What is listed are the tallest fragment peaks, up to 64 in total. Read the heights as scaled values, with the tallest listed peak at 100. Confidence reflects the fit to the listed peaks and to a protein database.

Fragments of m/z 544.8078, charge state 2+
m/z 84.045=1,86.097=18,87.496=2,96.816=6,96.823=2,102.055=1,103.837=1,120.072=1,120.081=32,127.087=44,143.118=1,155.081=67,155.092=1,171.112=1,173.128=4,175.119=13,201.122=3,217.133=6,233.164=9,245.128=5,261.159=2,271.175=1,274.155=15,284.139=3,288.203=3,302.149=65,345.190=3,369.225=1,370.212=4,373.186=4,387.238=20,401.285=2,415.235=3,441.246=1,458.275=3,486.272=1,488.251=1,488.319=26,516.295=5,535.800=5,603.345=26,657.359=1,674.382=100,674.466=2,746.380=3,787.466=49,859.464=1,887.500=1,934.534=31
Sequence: GPFIADSLLR, almost certain, 99%
Modified residues: none; Chemical formula: C50H81N13O14; Calculated monoisotopic mass: 1087.6026 Da; Explained intensity: 94%; Backbone bonds with an ion: 9 of 9; Order not shown by the fragments: none
Annotation: [(674.382, "y6+"), (155.081, "b2+"), (302.149, "b3+"), (787.466, "y7+"), (127.087, "a2+"), (120.081, "immonium F"), (934.534, "y8+"), (603.345, "y5+"), (488.319, "y4+"), (387.238, "a4+"), (86.097, "immonium L/I"), (274.155, "a3+"), (175.119, "y1+"), (233.164, "int. FI-CO"), (217.133, "int. PF-CO"), (245.128, "int. PF"), (535.800, "parent-H2O++"), (516.295, "y9++"), (173.128, "int. SL-CO"), (415.235, "b4+"), (284.139, "b3-H2O+"), (458.275, "a5+"), (201.122, "int. SL"), (288.203, "y2+"), (401.285, "y3+"), (261.159, "int. FI"), (271.175, "y2-NH3+"), (486.272, "b5+"), (657.359, "y6-NH3+")]

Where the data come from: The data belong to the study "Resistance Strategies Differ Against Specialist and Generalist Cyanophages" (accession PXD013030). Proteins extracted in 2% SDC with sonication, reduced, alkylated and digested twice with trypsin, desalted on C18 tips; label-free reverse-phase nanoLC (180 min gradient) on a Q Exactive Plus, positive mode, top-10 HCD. Sample details: organism: Synechococcus; treatment: cyanophage infection. Proteins were proteolysed with trypsin. The peptide ions were fragmented by HCD.